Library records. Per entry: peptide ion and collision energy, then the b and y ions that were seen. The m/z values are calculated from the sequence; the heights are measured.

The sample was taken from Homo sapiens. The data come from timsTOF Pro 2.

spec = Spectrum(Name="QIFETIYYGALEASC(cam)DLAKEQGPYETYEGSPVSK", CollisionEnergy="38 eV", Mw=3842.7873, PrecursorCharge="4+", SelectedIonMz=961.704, mz=[242.150,389.218,430.266,517.298,518.261,574.320,619.309,678.820,703.362,707.330,732.393,866.425,895.456,899.928,935.447,967.473,991.989,1049.502,1058.519,1087.527,1096.516,1115.541,1129.518,1152.049,1173.034,1186.578,1208.552,1216.078,1244.589,1259.579,1273.074,1299.662,1329.616,1356.632,1374.647,1393.645,1413.653,1428.705,1439.168,1571.224], relInt=[39,26,41,33,4,33,24,64,100,84,21,43,67,37,53,35,23,41,26,45,18,31,32,37,31,33,44,44,16,51,34,12,33,39,8,29,24,18,40,28], assignment=["b2","b3","y4","y5","b4","y6","b5","y12++","y7","y13++","b6","y8","b7","y16++","y17++","y9","y18++","y19++","b8","b19++","y10","b9","y20++","b20++","y21++","b10","y22++","b21++","b22++","y11","y23++","b11","y24++","y12","b24++","y26++","y13","b12","b25++","b27++"])

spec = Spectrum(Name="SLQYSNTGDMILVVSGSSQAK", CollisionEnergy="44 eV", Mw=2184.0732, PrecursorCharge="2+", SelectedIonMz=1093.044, mz=[329.182,433.241,492.245,577.294,579.277,664.326,693.320,763.394,862.463,966.416,975.547,1088.631,1097.457,1210.541,1391.720,1422.693,1492.768], relInt=[77,100,52,67,56,89,33,96,57,63,50,25,65,36,38,63,77], assignment=["b3","y4","b4","y6","b5","y7","b6","y8","y9","b9","y10","y11","b10","b11","y14","b13","y15"])

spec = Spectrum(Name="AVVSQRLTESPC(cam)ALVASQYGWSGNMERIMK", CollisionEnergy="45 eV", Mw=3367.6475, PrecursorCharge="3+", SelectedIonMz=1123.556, mz=[756.896,843.890,978.486,984.547,1031.025,1071.579,1308.619,1411.665,1471.682], relInt=[74,96,44,56,100,32,38,84,22], assignment=["b14++","y14++","y8","b9","b19++","b10","y11","b26++","y12"])

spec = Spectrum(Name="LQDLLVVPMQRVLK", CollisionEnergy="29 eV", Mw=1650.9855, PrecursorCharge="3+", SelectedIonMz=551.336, mz=[470.261,535.331,591.873,682.413,705.929,871.518,970.587,1069.655], relInt=[84,61,86,42,86,57,100,40], assignment=["b4","y9++","y10++","b6","y12++","y7","y8","y9"])

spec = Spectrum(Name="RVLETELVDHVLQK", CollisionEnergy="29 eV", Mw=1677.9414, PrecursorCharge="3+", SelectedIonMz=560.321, mz=[388.255,419.743,487.324,498.303,528.290,596.820,599.351,624.383,646.354,702.896,728.394,739.410,761.927,766.925,838.478,841.478,940.546,951.562,1055.573,1080.605,1181.652,1192.632], relInt=[68,70,26,64,67,20,30,43,57,58,100,45,42,74,45,90,38,34,33,37,26,30], assignment=["y3","y7++","y4","b4","b9++","b10++","b5","y5","b11++","b12++","b6","y6","y13++","b13++","y7","b7","b8","y8","b9","y9","y10","b10"])

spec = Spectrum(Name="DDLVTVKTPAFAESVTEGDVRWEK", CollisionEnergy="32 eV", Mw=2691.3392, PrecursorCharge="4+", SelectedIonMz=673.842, mz=[344.145,359.206,386.216,443.214,445.230,462.235,509.751,544.261,560.275,609.809,618.336,653.325,694.359,717.404,717.847,753.365,826.899,832.431,872.472,889.453,902.454,910.944,961.468,1018.495,1025.516,1040.562,1075.050,1119.543,1218.611,1305.643], relInt=[37,74,65,28,74,56,49,52,65,49,20,77,38,55,74,71,69,27,100,40,42,29,58,41,52,55,30,60,26,5], assignment=["b3","y5++","b7++","b4","y7++","y3","y8++","b5","y9++","y10++","y4","y11++","b13++","y5","y12++","y13++","y14++","y6","b8","y7","b17++","y16++","y17++","y8","y18++","b10","y19++","y9","y10","y11"])